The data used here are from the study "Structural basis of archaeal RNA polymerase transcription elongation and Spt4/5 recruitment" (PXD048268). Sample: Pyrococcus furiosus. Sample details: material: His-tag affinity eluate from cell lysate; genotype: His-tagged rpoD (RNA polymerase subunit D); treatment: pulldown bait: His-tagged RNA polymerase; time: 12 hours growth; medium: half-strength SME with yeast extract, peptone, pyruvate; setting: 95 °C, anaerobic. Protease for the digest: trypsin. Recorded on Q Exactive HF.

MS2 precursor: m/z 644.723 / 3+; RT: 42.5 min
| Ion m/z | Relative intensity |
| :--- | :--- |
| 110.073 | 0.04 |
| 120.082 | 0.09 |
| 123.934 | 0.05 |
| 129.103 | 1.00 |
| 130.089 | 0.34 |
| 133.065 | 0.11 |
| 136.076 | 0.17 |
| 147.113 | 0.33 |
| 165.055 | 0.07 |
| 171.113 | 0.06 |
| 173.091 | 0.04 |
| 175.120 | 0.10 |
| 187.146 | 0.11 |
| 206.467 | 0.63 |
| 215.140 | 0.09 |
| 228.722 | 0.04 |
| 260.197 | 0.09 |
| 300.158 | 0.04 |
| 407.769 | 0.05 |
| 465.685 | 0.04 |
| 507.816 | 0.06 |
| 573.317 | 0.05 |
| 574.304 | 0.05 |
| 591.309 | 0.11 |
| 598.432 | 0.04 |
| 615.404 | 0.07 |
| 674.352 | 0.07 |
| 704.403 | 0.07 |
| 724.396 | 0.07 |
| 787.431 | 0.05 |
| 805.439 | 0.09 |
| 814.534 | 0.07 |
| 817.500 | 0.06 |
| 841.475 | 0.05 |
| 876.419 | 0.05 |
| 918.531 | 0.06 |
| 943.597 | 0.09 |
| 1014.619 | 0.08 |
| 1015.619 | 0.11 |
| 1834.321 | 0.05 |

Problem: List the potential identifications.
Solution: LGEKYITIAEAKELLLK, probability 99%

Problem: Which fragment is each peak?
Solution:
y(1)-H2O: 129.103
imm. Y: 136.076
y(1): 147.113
b(2): 171.113
y(3)(2+): 187.146
y(2): 260.197
b(3): 300.158
y(7)(2+): 407.769
y(9)(2+): 507.816
b(5): 591.309
y(5): 615.404
b(6): 704.403
b(7)-H2O: 787.431
b(7): 805.439
y(7): 814.534
b(8): 918.531
y(8): 943.597
y(9): 1014.619